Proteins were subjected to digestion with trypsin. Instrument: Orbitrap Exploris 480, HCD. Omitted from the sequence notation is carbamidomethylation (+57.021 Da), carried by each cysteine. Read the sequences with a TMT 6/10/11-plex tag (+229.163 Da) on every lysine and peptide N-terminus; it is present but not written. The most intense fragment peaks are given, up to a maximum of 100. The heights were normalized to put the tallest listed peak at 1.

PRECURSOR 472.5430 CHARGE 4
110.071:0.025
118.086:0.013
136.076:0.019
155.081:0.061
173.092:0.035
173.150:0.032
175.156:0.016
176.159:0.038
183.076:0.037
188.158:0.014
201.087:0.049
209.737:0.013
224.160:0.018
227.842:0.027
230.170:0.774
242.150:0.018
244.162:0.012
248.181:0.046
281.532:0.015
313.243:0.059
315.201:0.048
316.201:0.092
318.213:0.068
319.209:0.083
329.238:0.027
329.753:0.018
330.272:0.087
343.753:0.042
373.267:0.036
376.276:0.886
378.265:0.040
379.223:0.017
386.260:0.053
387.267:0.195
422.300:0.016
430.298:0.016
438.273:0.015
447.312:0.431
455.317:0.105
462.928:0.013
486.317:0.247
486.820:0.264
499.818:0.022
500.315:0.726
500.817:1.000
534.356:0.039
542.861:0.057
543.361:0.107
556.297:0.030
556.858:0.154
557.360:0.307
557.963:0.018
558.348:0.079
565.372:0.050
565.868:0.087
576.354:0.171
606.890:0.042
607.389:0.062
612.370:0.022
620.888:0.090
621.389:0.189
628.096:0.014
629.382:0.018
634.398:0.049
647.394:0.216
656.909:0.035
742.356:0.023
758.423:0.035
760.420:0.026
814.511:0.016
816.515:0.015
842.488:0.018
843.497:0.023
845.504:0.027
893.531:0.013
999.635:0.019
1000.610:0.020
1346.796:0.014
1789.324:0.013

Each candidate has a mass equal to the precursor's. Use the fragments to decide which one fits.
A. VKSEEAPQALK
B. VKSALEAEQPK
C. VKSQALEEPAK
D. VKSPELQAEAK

Answer: D

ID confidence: 0.99
Interpreted peaks:
- 376.276: y1
- 230.170: intact tag
- 500.315: b5++
- 447.312: y2
- 647.394: y4
- 387.267: b3++
- 576.354: y3
- 556.858: b6++
- 620.888: b7++
- 558.348: y3-H2O
- 343.753: b2++
- 378.265: b3-H2O++
- 758.423: y5-NH3
- 329.238: b1
- 612.370: b7-NH3++
- 629.382: y4-H2O
- 224.160: y2++
- 379.223: y5-H2O++